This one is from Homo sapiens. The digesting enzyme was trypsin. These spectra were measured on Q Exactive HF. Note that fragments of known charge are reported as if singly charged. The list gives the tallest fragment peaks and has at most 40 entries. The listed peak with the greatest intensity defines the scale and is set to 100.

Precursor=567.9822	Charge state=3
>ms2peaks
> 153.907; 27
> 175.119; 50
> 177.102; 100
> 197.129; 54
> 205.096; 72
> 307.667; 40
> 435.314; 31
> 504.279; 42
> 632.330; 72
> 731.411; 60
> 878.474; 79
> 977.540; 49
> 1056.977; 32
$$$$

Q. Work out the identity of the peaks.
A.
y1	175.119
y4	504.279
y5	632.330
y6	731.411
y7	878.474
y8	977.540
b2	205.096
y5-18^2	307.667
a2	177.102
int(PV)	197.129

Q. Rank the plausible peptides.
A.
- GFNPPVLVFVQSIER	high, 99%

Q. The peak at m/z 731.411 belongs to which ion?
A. The peak at m/z 731.411 is y6: the last 6 residues (VQSIER), charge 1+.